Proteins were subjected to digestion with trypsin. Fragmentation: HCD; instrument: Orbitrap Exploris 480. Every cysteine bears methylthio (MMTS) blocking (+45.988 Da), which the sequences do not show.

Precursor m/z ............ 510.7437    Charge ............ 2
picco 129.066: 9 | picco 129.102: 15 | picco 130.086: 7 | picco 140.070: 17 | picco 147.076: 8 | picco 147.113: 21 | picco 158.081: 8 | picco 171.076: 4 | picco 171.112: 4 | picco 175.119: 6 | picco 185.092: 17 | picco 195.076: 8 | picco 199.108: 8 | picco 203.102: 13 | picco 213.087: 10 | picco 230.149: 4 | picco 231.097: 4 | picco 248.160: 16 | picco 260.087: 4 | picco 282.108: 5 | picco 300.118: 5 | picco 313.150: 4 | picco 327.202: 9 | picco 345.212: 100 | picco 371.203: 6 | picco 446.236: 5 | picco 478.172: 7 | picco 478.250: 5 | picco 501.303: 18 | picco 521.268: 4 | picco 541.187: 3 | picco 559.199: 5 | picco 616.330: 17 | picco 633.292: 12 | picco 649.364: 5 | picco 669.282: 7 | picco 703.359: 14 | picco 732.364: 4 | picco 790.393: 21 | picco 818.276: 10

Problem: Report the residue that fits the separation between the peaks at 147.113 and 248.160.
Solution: The observed gap, 101.047, agrees with the residue mass of threonine (T), 101.048.

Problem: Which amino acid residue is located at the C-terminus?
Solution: It is lysine (K).

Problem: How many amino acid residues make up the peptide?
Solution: 10 residues.

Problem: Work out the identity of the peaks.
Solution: 129.10 y1-H2O, 130.09 y1-NH3, 147.11 y1, 171.11 PT-CO internal, 199.11 PT internal, 203.10 a2, 213.09 b2-H2O, 230.15 y2-H2O, 231.10 b2, 248.16 y2, 260.09 SDG internal, 300.12 b3-H2O, 327.20 y3-H2O, 345.21 y3, 501.30 y5, 559.20 b6-H2O, 616.33 y6, 703.36 y7, 790.39 y8

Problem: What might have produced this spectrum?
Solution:
* ETSSDGVPTK	99%

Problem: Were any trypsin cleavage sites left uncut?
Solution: The peptide contains none.

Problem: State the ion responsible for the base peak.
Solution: The m/z 345.212 peak is y3, meaning the last 3 residues (PTK), charge 1+.